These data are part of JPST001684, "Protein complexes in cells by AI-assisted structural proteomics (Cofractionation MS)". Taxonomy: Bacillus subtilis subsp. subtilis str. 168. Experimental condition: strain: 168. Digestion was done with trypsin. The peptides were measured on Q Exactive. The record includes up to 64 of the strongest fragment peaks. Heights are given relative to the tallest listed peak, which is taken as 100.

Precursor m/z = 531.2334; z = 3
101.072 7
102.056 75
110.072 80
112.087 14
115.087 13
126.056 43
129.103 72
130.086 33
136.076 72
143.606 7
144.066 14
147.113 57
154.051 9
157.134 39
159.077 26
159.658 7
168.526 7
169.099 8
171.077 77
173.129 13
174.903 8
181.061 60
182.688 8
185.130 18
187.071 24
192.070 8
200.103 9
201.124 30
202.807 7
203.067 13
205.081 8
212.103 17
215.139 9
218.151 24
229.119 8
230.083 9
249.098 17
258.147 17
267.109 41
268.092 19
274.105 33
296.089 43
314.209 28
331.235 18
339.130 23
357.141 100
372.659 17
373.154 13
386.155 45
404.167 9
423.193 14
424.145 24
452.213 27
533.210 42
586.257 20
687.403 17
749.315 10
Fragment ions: E immonium at 102.056, H immonium at 110.072, y1-H2O at 129.103, y1-NH3 at 130.086, Y immonium at 136.076, y1 at 147.113, b2-H2O at 249.098, y2-H2O at 258.147, b2 at 267.109, b6^2+ at 372.659, b3-H2O at 386.155, b3 at 404.167, y3 at 423.193, b4 at 533.210, y4 at 586.257, y5 at 749.315
Possible sequences: {"HEHEPNVYYM(ox)EK": "99%"}
Chemical formula: C70H98N18O23S; Error: +0.7 ppm; Cleavages seen: 8 of 11; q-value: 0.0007; Organism: Bacillus subtilis; Neutral mass: 1590.678 Da